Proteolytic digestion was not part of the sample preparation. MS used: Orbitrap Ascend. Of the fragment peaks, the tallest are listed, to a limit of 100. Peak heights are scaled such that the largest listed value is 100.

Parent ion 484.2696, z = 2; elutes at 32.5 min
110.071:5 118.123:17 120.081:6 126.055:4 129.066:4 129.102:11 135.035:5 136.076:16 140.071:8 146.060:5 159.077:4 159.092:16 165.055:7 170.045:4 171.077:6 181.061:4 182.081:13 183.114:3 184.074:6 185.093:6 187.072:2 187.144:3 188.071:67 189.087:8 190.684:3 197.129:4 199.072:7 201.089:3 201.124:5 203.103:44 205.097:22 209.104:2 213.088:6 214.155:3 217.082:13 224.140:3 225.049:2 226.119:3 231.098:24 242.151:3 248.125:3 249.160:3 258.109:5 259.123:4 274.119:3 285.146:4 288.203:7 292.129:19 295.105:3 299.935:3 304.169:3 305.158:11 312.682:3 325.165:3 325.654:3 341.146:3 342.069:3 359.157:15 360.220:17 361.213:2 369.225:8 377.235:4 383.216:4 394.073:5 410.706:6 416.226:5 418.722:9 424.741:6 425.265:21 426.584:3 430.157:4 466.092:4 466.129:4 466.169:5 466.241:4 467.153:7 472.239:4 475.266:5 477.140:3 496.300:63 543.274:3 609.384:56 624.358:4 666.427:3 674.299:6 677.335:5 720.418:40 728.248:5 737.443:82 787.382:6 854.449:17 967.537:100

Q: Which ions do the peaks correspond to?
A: y2 288.203, y3 425.265, y4 496.300, y5 609.384, y6 737.443, y6^2+ 369.225, b2 231.098, b3 359.157, b4 472.239, b5 543.274, b7^2+ 418.722, y6-NH3 720.418, y7-H2O^2+ 424.741, b2-H2O 213.088, b3-H2O 341.146, a2 203.103, precursor-H2O^2+ 475.266, precursor 967.537, int(AH) 209.104, int(QL-CO) 214.155, int(QL) 242.151, int(EQ) 258.109, imm. H 110.071

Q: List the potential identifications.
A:
* TEQLAHRL (0.99)

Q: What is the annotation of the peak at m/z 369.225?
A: The peak at m/z 369.225 is the ion y6^2+, which here means the last 6 residues (QLAHRL), charge 2+.

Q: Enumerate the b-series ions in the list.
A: b2, b3, b4, b5 and b7.

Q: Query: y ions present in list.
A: y2, y3, y4, y5 and y6.

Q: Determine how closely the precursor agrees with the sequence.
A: The deviation from the calculated m/z of 484.2696 is 0.0 ppm.